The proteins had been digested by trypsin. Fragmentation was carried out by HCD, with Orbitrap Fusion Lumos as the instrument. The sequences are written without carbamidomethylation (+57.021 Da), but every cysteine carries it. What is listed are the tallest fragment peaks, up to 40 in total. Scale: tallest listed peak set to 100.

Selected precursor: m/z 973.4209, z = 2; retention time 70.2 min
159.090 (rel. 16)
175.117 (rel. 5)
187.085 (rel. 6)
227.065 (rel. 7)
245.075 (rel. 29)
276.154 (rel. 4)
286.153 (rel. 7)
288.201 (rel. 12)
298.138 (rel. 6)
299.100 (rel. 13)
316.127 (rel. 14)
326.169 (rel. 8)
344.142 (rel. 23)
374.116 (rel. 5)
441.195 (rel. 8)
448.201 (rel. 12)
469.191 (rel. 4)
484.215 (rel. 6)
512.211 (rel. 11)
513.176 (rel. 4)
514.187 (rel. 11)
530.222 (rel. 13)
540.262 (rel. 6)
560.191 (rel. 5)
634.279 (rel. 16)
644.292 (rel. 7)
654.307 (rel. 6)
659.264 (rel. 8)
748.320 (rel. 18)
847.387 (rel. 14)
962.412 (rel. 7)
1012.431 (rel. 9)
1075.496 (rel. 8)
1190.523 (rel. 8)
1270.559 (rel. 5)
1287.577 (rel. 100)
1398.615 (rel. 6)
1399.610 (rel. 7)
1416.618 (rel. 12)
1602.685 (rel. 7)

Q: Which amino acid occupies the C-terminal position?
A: Lysine (K)

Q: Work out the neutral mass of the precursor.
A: M = (m/z − 1.00728) × 2 = 1944.827 Da.

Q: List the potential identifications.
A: EDVWEPDLDVNWGDEK
Estimated confidence: firm

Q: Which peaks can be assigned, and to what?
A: 276.154 -> y_2; 448.201 -> y_4; 634.279 -> y_5; 748.320 -> y_6; 847.387 -> y_7; 962.412 -> y_8; 1075.496 -> y_9; 1190.523 -> y_10; 1287.577 -> y_11; 644.292 -> y_11++; 1416.618 -> y_12; 1602.685 -> y_13; 245.075 -> b_2; 344.142 -> b_3; 530.222 -> b_4; 659.264 -> b_5; 1270.559 -> y_11-NH3; 1398.615 -> y_12-H2O; 227.065 -> b_2-H2O; 512.211 -> b_4-H2O; 286.153 -> VW internal; 316.127 -> WE internal; 326.169 -> PDL internal; 441.195 -> PDLD internal; 540.262 -> PDLDV internal; 654.307 -> PDLDVN internal; 159.090 -> immonium W; 1399.610 -> y_12-H2O isotope

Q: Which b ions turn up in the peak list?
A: b2, b3, b4 and b5.